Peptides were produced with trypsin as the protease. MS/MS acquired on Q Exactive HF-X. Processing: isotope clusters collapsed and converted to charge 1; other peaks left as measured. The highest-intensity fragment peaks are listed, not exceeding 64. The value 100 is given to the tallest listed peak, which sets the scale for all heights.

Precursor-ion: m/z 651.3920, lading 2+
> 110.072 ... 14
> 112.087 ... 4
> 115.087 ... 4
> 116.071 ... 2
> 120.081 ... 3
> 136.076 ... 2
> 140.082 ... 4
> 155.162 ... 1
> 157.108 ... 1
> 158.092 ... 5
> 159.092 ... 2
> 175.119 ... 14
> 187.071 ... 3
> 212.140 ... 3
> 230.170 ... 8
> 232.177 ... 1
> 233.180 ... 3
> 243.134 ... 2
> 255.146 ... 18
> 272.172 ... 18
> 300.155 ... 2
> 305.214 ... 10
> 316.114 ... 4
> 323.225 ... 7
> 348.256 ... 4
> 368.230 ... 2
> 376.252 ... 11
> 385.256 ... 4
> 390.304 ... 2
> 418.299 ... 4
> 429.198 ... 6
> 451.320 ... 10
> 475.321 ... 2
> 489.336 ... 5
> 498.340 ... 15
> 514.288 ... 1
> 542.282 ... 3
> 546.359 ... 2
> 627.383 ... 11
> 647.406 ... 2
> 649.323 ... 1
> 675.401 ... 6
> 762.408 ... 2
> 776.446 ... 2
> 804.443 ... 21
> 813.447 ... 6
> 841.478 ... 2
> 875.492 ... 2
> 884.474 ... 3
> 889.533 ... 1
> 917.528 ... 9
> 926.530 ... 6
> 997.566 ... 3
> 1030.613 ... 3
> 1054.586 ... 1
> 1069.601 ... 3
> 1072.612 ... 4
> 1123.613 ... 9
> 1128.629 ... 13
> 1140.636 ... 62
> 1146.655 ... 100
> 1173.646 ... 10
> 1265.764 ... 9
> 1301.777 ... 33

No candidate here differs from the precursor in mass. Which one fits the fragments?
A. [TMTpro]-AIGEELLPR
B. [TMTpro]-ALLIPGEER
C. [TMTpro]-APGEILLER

A
Match counts for b and y ions: 14 for A, 5 for B and 3 for C.

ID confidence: very strong, 99%
Peak labels:
  175.119 y1
  272.172 y2
  385.256 y3
  498.340 y4
  627.383 y5
  813.447 y7
  926.530 y8
  376.252 b1
  489.336 b2
  546.359 b3
  675.401 b4
  804.443 b5
  917.528 b6
  1030.613 b7
  157.108 y1-H2O
  158.092 y1-NH3
  255.146 y2-NH3
  368.230 y3-NH3
  348.256 a1
  647.406 a4
  776.446 a5
  889.533 a6
  1301.777 p
  300.155 internal IGE
  316.114 internal GEE
  429.198 internal IGEE
  112.087 immonium R-NH3
  305.214 intact tag